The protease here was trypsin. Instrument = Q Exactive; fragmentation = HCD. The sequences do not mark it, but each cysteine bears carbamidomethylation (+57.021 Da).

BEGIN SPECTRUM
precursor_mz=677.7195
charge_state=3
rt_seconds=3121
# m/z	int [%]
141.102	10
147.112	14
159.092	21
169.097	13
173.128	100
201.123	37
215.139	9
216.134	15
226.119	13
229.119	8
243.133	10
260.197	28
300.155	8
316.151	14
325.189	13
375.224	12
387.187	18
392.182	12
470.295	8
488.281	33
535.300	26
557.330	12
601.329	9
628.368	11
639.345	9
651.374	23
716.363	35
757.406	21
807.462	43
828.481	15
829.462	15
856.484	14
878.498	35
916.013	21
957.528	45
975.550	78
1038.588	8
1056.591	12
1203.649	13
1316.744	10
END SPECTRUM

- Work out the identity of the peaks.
  y1 +K: 147.11
y2 +I: 260.20
y3 +D: 375.22
y5 +YI: 651.37
y7 +GV: 807.46
y8 +A: 878.50
y9 +P: 975.55
y9²⁺: 488.28
y11 +EV: 1203.65
y12 +L: 1316.74
y17²⁺: 916.01
b2 +TV: 201.12
b3 +D: 316.15
b4 +A: 387.19
b8: 828.48
b9 +E: 957.53
b10 +V: 1056.59
y4-H2O: 470.30
b10-H2O: 1038.59
a2: 173.13
internal-PA-CO: 141.10
internal-PA: 169.10
internal-LE-CO: 215.14
internal-SK: 216.13
internal-PAG: 226.12
internal-EV: 229.12
internal-LE: 243.13
internal-DAL: 300.16
internal-VPAG: 325.19
internal-YID: 392.18

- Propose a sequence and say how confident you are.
  TVDALSKLEVPAGVYIDIK - near certain

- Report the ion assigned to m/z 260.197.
  The signal at m/z 260.197 is annotated y2: the last 2 residues (IK), charge 1+.

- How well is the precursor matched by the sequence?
  Against the calculated m/z of 677.7173, the error is +3.3 ppm.

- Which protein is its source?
  Small ribosomal subunit protein uS10 (rpsJ, B0MGT6, Anaerostipes caccae), residues 78 to 96.

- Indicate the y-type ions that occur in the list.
  y1, y2, y3, y5, y7, y8, y9, y11, y12 and y17.